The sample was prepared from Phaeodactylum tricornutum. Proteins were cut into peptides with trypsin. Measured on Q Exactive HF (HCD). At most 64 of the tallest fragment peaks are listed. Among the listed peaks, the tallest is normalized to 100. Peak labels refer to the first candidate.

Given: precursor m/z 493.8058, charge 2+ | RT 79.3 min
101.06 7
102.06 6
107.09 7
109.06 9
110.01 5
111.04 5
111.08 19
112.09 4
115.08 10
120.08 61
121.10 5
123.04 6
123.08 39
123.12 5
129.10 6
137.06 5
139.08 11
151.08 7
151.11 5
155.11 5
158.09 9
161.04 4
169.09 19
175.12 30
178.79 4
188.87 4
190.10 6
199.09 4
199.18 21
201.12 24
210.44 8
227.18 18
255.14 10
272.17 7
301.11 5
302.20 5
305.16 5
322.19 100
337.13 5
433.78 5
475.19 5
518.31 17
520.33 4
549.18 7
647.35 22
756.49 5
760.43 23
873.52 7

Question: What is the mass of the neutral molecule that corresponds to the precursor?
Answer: 985.597 Da, obtained as 2 × (m/z − 1.00728).

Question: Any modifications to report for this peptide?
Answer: Negative.

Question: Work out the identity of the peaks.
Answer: 175.12 is y1 +R | 272.17 is y2 +P | 518.31 is y4 +FV | 647.35 is y5 +E | 760.43 is y6 +L | 873.52 is y7 +L | 227.18 is b2 +IL | 158.09 is y1-17 | 255.14 is y2-17 | 199.18 is a2 | 102.06 is imm. E | 112.09 is imm. R-17 | 120.08 is imm. F

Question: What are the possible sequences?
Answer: {"ILLEFVPR": "99%"}

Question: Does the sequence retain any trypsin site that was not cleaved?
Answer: Zero missed sites.

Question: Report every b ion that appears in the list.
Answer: b2.

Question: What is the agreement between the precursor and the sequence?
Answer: The expected m/z is 493.8053, making the error +1.0 ppm.

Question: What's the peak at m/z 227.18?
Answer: m/z: 227.18 | Ion: b2 | Description: the first 2 residues (IL), charge 1+